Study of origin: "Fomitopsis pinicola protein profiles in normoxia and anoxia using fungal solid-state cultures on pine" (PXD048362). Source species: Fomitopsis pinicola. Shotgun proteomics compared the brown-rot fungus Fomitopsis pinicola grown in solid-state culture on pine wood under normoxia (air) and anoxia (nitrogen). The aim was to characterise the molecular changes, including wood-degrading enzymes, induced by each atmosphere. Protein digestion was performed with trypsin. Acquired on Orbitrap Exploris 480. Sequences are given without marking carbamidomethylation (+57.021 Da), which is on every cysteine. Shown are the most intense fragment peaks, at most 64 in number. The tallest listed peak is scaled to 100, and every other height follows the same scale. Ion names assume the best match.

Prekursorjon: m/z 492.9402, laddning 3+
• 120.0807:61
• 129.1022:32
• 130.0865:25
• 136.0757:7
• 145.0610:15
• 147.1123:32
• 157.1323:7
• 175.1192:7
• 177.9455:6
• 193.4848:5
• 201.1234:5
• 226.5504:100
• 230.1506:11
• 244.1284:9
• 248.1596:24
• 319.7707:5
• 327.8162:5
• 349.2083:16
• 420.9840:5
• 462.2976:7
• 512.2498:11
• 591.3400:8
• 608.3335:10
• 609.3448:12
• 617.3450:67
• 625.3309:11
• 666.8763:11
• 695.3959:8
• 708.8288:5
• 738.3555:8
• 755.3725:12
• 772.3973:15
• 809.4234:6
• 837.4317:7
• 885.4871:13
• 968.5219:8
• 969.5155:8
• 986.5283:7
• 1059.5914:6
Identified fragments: 147.11 = y1 +K, 248.16 = y2 +T, 349.21 = y3 +T, 462.30 = y4 +L, 617.35 = y10++, 666.88 = y11++ +V, 695.40 = y12++ +G, 145.06 = b2 +SG, 244.13 = b3 +V, 755.37 = b7, 129.10 = y1-H2O, 130.09 = y1-NH3, 230.15 = y2-H2O, 591.34 = y5-H2O, 608.33 = y10-H2O++, 738.36 = b7-NH3, 512.25 = PREE internal, 625.33 = PREEI internal, 772.40 = PREEIF internal, 120.08 = imm F
Likeliest peptide: SGVPREEIFLTTK
Match confidence: confident
Chemical formula: C66H109N17O21
Monoisotopic mass: 1475.7984 Da
Intensity explained: 64%
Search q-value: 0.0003